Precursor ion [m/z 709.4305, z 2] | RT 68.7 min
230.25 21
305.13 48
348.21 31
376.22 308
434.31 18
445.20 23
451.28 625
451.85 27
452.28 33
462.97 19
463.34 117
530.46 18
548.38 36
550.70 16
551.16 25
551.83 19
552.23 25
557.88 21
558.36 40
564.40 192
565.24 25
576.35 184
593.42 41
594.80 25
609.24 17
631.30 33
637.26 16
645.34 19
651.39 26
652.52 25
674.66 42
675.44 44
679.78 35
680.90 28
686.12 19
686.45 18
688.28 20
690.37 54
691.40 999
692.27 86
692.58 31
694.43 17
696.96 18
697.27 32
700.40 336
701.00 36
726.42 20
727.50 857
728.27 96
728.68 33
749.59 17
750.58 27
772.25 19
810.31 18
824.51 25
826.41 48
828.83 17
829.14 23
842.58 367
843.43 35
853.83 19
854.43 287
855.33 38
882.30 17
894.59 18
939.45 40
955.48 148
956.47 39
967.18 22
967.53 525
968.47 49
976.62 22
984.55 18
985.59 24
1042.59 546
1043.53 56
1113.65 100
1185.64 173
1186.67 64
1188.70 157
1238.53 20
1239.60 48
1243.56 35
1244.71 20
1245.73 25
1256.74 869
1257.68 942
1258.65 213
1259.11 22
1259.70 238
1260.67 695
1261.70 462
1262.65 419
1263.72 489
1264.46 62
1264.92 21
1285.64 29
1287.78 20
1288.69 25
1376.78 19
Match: [TMTpro]-ASIDYLK[TMTpro]
Chance of being right: 99%
Modified residues: a TMTpro tag on the N-terminus and a TMTpro tag on K7
Formula: C53[13C]14H110N10[15N]4O18
Precursor mass error: -0.6 ppm
Explained intensity: 48%
Bond coverage: 6 of 6
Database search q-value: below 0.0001
Annotated peaks: 348.21 (a1), 376.22 (b1), 445.20 (b2-18), 451.28 (y1), 463.34 (b2), 548.38 (a3), 558.36 (b3-18), 564.40 (y2), 565.24 (y2 isotope), 576.35 (b3), 691.40 (b4), 692.27 (b4 isotope), 700.40 (parent-18^2+), 727.50 (y3), 824.51 (y4-18), 826.41 (a5), 842.58 (y4), 843.43 (y4 isotope), 854.43 (b5), 855.33 (b5 isotope), 955.48 (y5), 956.47 (y5 isotope), 967.53 (b6), 968.47 (b6 isotope), 1042.59 (y6), 1043.53 (y6 isotope)

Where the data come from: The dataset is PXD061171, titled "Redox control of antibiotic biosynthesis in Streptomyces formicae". Sample: Streptomyces formicae. Sample details: material: whole-cell biomass; medium: SFM agar; time: 5 days growth. Proteolysis was carried out with trypsin. Acquisition: CID on Orbitrap Eclipse. Low-resolution MS/MS; allow 0.5 m/z on fragment masses.